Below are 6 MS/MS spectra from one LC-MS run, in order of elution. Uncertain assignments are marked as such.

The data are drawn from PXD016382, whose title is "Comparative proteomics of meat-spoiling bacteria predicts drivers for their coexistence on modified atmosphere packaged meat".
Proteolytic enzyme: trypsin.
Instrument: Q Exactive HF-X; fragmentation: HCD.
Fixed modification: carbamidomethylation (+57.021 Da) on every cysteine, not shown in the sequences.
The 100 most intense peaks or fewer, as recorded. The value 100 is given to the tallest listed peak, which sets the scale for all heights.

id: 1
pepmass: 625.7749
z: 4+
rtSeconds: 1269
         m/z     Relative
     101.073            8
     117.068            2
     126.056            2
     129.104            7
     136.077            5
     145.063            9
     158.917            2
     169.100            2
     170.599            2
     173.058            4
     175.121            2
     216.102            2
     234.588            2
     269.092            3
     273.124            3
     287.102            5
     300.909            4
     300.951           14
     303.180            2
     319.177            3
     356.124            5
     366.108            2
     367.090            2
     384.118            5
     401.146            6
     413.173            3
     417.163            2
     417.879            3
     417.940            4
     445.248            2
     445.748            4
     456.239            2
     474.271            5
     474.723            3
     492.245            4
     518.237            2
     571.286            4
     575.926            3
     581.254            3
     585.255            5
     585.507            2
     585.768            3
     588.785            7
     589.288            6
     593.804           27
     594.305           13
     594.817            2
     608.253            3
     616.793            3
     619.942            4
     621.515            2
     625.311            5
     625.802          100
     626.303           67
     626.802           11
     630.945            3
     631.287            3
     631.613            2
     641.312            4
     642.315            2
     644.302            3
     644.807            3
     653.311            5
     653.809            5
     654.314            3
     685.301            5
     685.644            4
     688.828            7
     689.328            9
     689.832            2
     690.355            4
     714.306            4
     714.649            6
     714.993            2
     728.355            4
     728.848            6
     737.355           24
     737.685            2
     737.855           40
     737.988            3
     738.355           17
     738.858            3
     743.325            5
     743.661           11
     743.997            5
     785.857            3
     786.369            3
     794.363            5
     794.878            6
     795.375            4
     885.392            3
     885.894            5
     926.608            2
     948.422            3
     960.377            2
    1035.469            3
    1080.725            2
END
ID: SGQSSYGQHSSGSSQSSGYGQHGSR 90%
Mods: none
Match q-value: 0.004
Taxon: Homo sapiens
Fragment matches: {"101.073": "immonium Q", "117.068": "a2", "136.077": "immonium Y", "145.063": "b2", "175.121": "y1", "273.124": "b3", "319.177": "y3", "456.239": "y4", "474.723": "y9^2+", "518.237": "y10^2+", "621.515": "p-17^4+", "630.945": "y19^3+", "641.312": "y6", "642.315": "y6 isotope", "685.301": "y20^3+", "714.306": "y21^3+", "743.325": "y22^3+", "743.661": "y22^3+ isotope", "743.997": "y22^3+ 2nd isotope", "786.369": "y7-18", "948.422": "y9", "1035.469": "y10"}

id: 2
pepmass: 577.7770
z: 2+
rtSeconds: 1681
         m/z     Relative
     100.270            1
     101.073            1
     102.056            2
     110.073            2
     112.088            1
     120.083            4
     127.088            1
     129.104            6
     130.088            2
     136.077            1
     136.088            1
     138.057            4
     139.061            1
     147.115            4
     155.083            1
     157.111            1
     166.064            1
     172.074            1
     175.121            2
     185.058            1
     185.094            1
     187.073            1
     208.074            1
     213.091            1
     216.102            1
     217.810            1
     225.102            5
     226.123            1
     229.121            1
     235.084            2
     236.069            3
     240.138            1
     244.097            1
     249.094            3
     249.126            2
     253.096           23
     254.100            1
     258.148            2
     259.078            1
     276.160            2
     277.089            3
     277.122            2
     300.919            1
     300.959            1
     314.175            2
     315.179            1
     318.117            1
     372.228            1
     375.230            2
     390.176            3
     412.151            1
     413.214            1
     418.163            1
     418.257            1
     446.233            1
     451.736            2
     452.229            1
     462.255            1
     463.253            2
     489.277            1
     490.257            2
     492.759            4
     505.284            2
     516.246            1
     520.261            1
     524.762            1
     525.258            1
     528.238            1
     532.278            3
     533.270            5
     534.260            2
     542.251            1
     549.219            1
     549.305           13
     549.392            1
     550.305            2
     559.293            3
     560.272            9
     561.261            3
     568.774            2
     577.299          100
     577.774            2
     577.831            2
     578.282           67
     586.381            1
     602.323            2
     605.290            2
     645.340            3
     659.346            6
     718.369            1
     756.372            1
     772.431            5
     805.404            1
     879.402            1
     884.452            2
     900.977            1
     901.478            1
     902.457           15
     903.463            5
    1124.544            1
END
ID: no peptide assigned

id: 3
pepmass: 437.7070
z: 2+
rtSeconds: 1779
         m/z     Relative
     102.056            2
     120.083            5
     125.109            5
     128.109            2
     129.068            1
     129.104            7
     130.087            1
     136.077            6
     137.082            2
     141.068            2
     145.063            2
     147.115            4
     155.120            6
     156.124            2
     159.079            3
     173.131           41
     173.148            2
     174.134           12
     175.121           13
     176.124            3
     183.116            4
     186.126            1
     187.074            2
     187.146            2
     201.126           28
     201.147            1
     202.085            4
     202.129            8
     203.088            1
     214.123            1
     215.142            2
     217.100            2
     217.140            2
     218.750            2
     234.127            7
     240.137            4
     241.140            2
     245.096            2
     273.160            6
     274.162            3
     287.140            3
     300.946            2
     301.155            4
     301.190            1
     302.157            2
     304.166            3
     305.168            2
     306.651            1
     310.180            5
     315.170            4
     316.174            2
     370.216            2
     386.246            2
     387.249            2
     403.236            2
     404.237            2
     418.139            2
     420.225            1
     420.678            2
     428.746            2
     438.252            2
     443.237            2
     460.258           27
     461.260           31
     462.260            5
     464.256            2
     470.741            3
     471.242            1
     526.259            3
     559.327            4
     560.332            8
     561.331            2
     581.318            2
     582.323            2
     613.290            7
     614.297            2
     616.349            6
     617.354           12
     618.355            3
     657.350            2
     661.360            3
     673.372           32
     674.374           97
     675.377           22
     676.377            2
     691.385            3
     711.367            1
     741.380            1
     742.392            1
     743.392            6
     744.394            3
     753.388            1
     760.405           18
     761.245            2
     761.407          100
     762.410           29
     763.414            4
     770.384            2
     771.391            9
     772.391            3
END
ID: not identified

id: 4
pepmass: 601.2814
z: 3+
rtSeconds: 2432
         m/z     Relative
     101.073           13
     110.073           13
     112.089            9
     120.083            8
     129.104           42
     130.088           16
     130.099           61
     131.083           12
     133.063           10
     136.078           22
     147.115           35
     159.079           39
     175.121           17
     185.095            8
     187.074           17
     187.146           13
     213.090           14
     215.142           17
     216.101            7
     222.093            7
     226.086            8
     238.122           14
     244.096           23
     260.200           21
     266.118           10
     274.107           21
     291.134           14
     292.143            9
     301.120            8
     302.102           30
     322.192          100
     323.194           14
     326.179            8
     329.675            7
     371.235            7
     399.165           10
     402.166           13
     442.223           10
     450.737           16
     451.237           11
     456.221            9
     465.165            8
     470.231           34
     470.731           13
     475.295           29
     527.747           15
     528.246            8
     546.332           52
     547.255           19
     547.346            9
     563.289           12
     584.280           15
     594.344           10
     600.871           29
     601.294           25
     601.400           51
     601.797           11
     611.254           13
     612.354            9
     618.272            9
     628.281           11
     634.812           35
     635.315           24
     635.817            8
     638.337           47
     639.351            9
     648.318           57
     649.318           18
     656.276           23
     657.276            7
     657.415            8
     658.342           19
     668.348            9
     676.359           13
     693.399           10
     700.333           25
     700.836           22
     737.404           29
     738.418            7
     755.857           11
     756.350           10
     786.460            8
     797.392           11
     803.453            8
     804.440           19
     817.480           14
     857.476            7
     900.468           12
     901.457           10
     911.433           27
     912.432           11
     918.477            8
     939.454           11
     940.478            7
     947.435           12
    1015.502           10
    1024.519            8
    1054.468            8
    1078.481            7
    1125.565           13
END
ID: no reliable match

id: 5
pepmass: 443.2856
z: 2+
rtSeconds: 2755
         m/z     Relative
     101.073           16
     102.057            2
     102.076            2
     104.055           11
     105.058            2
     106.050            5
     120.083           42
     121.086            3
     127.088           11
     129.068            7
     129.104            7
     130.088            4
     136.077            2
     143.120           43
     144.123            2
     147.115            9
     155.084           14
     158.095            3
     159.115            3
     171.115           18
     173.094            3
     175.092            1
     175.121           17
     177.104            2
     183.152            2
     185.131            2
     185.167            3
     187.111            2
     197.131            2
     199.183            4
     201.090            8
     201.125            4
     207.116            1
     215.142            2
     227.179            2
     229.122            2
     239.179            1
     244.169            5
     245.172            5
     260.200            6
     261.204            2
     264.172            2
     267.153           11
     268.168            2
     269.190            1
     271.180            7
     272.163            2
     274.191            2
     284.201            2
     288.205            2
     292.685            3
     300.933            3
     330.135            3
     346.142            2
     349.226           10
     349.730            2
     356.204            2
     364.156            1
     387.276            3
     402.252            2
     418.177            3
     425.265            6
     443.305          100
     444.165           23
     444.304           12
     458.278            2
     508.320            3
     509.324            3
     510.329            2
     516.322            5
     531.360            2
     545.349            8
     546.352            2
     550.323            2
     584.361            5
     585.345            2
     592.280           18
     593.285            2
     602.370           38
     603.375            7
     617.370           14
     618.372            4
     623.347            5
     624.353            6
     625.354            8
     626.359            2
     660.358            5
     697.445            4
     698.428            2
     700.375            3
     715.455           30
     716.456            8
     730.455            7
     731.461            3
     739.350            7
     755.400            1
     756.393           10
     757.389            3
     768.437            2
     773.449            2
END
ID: GILGTGIVR 90%
Mods: none
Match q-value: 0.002
Taxon: Carnobacterium maltaromaticum
Fragment matches: {"143.120": "a2", "144.123": "a2 isotope", "158.095": "y1-17", "171.115": "b2", "175.121": "y1", "264.172": "y5-18^2+", "272.163": "int. LGT", "274.191": "y2", "284.201": "b3", "292.685": "y6-18^2+", "349.226": "y7-18^2+", "349.730": "y7-18^2+ isotope", "387.276": "y3", "545.349": "y5", "546.352": "y5 isotope", "584.361": "y6-18", "585.345": "y6-17", "602.370": "y6", "603.375": "y6 isotope", "697.445": "y7-18", "698.428": "y7-17", "715.455": "y7", "716.456": "y7 isotope"}
Looks chimeric with: GPLTEVLR, charge 2, m/z 442.77; its peaks: b2 155.084, b3 268.168, y2 288.205, y4 516.322, y5 617.370, y6 730.455

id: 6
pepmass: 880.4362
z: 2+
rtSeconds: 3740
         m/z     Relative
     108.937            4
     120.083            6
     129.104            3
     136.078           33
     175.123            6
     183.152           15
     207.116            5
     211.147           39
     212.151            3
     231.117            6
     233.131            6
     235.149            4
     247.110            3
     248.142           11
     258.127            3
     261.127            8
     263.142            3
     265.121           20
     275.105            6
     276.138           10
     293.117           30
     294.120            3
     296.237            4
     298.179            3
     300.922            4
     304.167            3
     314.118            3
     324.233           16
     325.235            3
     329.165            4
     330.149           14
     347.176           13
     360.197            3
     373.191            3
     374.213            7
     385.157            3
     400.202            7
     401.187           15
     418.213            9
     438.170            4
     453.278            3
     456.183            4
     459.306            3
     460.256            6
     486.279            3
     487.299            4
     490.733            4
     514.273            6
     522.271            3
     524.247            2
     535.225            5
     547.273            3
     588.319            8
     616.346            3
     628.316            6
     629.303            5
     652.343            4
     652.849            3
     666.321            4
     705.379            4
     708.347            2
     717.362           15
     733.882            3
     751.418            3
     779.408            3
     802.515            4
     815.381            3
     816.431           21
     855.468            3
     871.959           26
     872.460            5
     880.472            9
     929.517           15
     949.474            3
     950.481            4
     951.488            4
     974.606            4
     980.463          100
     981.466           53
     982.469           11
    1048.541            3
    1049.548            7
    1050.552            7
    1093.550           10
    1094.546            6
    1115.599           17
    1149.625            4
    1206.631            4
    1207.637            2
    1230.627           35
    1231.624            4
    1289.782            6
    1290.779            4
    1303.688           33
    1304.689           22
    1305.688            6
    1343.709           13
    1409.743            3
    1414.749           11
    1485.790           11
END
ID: no reliable match